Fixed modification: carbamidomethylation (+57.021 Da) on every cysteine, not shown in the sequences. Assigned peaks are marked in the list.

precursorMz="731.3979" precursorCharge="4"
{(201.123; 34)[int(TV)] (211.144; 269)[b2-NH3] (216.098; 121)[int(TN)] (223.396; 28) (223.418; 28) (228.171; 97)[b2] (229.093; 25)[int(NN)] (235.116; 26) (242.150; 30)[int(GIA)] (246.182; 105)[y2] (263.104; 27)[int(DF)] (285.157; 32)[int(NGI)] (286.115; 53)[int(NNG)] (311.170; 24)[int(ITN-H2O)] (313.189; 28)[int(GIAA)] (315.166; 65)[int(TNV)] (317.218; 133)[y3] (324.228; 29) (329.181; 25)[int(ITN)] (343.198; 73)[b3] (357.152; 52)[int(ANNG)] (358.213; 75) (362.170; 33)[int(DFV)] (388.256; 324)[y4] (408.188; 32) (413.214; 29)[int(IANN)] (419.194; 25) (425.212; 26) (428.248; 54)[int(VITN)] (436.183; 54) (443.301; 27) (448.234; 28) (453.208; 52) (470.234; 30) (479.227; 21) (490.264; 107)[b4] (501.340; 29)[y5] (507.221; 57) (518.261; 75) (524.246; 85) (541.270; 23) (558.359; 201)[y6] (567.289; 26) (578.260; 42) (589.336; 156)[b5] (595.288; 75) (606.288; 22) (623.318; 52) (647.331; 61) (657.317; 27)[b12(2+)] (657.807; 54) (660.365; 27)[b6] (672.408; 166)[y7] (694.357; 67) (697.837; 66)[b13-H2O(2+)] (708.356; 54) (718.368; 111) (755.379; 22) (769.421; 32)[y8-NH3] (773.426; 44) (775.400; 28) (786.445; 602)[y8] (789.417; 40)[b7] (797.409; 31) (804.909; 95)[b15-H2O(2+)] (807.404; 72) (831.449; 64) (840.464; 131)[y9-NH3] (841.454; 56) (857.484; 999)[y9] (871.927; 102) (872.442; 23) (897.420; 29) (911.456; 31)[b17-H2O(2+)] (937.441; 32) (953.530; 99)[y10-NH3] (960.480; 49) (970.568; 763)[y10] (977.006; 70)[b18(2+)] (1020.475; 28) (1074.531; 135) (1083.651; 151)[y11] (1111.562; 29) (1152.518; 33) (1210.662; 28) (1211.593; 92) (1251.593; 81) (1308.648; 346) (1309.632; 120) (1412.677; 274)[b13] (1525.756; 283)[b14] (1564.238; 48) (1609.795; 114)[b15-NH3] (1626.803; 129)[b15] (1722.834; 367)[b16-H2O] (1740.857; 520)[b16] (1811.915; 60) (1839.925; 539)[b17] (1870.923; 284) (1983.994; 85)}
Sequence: VKDFVAENDGHTVITNVLIANNGIAAVK
Certainty: 0.99
Mods: none
Monoisotopic mass: 2921.5611 Da
Error: +0.5 ppm
Explained intensity: 70%
Backbone bonds with an ion: 21 of 27
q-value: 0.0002
Residues whose order the peaks leave open: V1-K2, N8-T12, V27-K28

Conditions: Species: Verticillium dahliae JR2. Digested with trypsin. Instrument of acquisition: Q Exactive HF. The software merged each recognised isotope cluster into one peak at charge 1.